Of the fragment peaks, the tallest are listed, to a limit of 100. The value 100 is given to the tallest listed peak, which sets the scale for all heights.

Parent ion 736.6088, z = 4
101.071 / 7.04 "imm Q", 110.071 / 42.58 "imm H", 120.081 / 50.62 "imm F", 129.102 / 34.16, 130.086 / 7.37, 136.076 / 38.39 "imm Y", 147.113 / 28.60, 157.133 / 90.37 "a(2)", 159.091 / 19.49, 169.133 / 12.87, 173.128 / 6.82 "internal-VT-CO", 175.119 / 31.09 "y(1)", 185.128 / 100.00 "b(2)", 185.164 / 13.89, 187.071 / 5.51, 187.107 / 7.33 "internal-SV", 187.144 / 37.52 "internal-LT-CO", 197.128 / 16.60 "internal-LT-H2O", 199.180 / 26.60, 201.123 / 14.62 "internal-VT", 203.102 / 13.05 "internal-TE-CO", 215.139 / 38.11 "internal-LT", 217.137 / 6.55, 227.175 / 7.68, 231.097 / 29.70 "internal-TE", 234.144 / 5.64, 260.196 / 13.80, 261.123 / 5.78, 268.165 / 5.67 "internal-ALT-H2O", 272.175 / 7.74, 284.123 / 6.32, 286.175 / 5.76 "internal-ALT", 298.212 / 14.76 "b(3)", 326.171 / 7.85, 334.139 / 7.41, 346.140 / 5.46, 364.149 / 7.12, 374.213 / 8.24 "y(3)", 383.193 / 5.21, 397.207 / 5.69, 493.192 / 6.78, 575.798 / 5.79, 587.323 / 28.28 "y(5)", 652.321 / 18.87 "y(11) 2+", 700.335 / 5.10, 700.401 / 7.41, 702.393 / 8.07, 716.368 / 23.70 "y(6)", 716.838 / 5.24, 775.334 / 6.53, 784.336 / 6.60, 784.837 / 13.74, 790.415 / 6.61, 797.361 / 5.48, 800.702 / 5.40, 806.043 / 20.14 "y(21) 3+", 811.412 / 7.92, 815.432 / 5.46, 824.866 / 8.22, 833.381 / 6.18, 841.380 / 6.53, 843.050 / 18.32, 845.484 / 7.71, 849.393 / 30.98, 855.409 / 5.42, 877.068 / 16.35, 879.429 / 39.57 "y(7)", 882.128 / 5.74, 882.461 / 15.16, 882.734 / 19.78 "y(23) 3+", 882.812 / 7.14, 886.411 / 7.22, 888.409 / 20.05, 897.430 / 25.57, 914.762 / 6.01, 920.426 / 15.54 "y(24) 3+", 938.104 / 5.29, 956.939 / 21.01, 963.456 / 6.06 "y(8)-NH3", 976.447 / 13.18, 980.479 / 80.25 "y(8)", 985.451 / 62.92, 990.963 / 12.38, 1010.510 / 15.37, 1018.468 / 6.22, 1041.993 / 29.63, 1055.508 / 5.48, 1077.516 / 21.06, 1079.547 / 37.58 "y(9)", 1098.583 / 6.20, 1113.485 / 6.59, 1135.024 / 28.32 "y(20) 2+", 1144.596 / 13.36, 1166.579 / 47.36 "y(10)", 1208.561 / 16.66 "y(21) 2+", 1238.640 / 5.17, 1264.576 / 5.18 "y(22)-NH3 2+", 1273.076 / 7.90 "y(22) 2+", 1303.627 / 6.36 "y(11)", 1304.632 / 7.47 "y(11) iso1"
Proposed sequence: LALTEFEAIGHEVDDHSVTYENVQAR (very strong)
Calculated mass: 2942.4046 Da | Mass error: +0.5 ppm | Matched intensity: 56% | Order not fixed by the main ion series: L1-A2, E7-D15, N22-V23, Q24-A25

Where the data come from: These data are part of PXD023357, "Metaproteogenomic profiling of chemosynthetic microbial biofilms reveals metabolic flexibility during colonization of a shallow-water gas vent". The sample: organism: microbial mat metagenome (Epsilon- and Gammaproteobacteria); material: filamentous microbial biofilm; setting: shallow-water marine gas vent, about 3 m depth; extract: total protein, Laemmli buffer and urea, in-gel trypsin digest; method: label-free nanoLC-MS/MS, C18, Q Exactive HF, data-dependent acquisition. Enzyme used for proteolysis: trypsin.